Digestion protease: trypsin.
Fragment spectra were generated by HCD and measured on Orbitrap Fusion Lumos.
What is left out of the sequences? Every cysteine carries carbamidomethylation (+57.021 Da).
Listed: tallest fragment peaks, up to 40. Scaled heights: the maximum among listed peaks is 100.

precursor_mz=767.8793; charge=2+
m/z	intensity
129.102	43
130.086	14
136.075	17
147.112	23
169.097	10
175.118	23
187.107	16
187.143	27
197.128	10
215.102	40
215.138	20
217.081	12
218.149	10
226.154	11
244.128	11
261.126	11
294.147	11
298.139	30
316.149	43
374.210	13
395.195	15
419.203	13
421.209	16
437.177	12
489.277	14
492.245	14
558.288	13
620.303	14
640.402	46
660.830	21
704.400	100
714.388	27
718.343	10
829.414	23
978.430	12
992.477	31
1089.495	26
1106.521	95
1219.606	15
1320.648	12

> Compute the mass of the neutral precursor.
Using (m/z − 1.00728) × 2, the mass is 1533.744 Da.

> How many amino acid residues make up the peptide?
13 amino acid residues.

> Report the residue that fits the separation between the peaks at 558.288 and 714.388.
Spacing 156.100 -> arginine (R), residue mass 156.101.

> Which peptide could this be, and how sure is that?
1) VDTINYDRPENAK (99%)

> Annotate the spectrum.
y1 (147.112), y2 (218.149), y5 (558.288), y6 (714.388), y7 (829.414), y8 (992.477), y9 (1106.521), y10 (1219.606), y11 (1320.648), y11²⁺ (660.830), y12²⁺ (718.343), b2 (215.102), b3 (316.149), y1-H2O (129.102), y1-NH3 (130.086), y9-NH3 (1089.495), b3-H2O (298.139), a2 (187.107), int(TI-CO) (187.143), int(TI-H2O) (197.128), int(TI) (215.138), int(DT) (217.081), int(TINY) (492.245), Imm-Y (136.075)